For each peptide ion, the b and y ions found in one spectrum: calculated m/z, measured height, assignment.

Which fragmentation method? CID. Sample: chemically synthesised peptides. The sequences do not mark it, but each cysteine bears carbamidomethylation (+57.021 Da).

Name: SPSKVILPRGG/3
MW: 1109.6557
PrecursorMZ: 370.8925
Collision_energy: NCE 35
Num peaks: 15
185.092 4 b2
193.611 11 y4(2+)
250.153 6 y5(2+)
289.162 1 y3
306.689 11 b6(2+)
356.229 2 y7(2+)
363.231 20 b7(2+)
386.215 100 y4
400.219 3 b4
463.793 14 y9(2+)
499.287 17 b5
512.319 7 y10(2+)
518.319 6 b10(2+)
612.372 18 b6
725.456 4 b7

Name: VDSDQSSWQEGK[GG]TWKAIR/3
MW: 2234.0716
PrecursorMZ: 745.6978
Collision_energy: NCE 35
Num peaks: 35
215.103 2 b2
244.171 2 y4(2+)
288.203 1 y2
302.135 2 b3
337.211 1 y5(2+)
359.240 5 y3
387.735 4 y6(2+)
417.162 6 b4
487.335 4 y4
508.804 3 y7(2+)
537.314 14 y8(2+)
545.220 7 b5
601.836 17 y9(2+)
632.252 7 b6
665.865 16 y10(2+)
673.414 8 y5
719.284 8 b7
731.316 3 b12(2+)
758.905 21 y11(2+)
774.462 4 y6
781.840 2 b13(2+)
802.421 47 y12(2+)
845.937 100 y13(2+)
874.879 1 b14(2+)
905.364 2 b8
909.966 18 y14(2+)
967.479 11 y15(2+)
974.445 4 b16(2+)
1010.995 39 y16(2+)
1016.600 2 y7
1030.987 2 b17(2+)
1033.422 2 b9
1068.509 33 y17(2+)
1073.621 4 y8
1162.465 1 b10

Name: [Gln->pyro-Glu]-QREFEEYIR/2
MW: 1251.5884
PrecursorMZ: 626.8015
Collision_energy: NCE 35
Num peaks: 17
175.119 2 y1
268.140 29 b2
288.203 10 y2
337.151 4 b5(2+)
397.183 13 b3
451.266 87 y3
483.204 1 b7(2+)
544.251 12 b4
571.285 2 y8(2+)
580.309 96 y4
673.294 63 b5
709.352 49 y5
802.337 100 b6
856.420 53 y6
965.400 67 b7
985.463 50 y7
1078.484 48 b8

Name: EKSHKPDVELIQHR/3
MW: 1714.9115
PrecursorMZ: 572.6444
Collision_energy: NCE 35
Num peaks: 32
175.119 8 y1
258.145 4 b2
277.164 8 y4(2+)
312.178 19 y2
333.706 19 y5(2+)
345.177 4 b3
398.227 8 y6(2+)
411.709 6 b7(2+)
440.236 62 y3
447.761 50 y7(2+)
461.243 6 b8(2+)
482.236 6 b4
505.275 2 y8(2+)
525.764 21 b9(2+)
553.320 100 y4
582.306 8 b10(2+)
610.331 8 b5
617.849 23 y10(2+)
638.848 19 b11(2+)
666.405 44 y5
686.378 37 y11(2+)
702.878 13 b12(2+)
707.383 2 b6
729.894 62 y12(2+)
771.407 17 b13(2+)
793.942 2 y13(2+)
795.447 25 y6
822.410 8 b7
894.516 15 y7
921.479 2 b8
1050.521 2 b9
1106.595 15 y9

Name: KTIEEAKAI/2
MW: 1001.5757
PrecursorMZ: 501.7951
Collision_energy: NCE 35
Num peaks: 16
203.139 29 y2
230.150 6 b2
331.234 10 y3
343.234 5 b3
400.729 9 b7(2+)
402.271 24 y4
436.248 100 b8(2+)
472.277 10 b4
531.314 13 y5
601.319 20 b5
660.356 17 y6
672.356 39 b6
773.440 29 y7
800.451 83 b7
871.488 7 b8
874.488 59 y8

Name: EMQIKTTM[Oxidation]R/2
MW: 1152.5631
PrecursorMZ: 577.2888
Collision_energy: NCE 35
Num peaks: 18
175.119 7 y1
261.090 7 b2
262.628 7 y4(2+)
383.218 3 y6(2+)
389.149 38 b3
423.202 21 y3
447.247 28 y7(2+)
490.233 7 b8(2+)
502.233 31 b4
512.768 97 y8(2+)
524.250 100 y4
630.328 3 b5
652.345 83 y5
731.376 10 b6
765.429 52 y6
893.487 31 y7
979.459 10 b8
1024.528 7 y8

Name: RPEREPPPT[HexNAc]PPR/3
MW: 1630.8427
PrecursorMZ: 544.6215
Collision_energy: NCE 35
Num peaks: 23
175.119 3 y1
254.161 16 b2
270.156 43 b4(2+)
334.677 100 b5(2+)
369.224 6 y3
383.204 23 b3
385.706 1 y5(2+)
431.730 5 b7(2+)
434.232 8 y6(2+)
480.257 7 b8(2+)
482.759 27 y7(2+)
539.305 59 b4
625.330 18 y9(2+)
632.320 2 b9(2+)
668.347 4 b5
680.846 3 b10(2+)
689.852 23 y10(2+)
729.373 4 b11(2+)
738.378 37 y11(2+)
770.404 7 y5
867.457 5 y6
964.510 80 y7
1093.552 4 y8

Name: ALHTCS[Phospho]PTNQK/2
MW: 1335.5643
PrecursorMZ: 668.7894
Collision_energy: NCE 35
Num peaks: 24
275.171 8 y2
322.187 26 b3
377.660 4 y6(2+)
389.214 16 y3
423.235 13 b4
424.162 2 b7(2+)
457.676 2 y7(2+)
474.686 2 b8(2+)
490.262 2 y4
508.199 8 y8(2+)
576.729 92 y9(2+)
583.266 12 b5
587.315 100 y5
595.737 2 b10(2+)
633.271 6 y10(2+)
750.264 6 b6
754.313 8 y6
847.317 2 b7
914.344 12 y7
948.365 2 b8
1015.391 30 y8
1062.407 11 b9
1152.450 2 y9
1190.466 12 b10

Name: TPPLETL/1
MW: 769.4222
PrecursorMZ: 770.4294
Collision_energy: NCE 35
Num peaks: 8
296.160 5 b3
362.192 3 y3
409.245 24 b4
475.276 3 y4
538.287 100 b5
572.329 67 y5
639.335 60 b6
669.382 30 y6

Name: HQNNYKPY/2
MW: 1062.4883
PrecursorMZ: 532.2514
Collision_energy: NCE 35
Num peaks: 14
266.125 4 b2
279.134 100 y2
380.168 7 b3
393.188 3 b6(2+)
407.229 9 y3
441.714 21 b7(2+)
463.722 2 y7(2+)
494.211 7 b4
570.292 3 y4
657.274 35 b5
684.335 8 y5
785.369 88 b6
798.378 4 y6
926.437 3 y7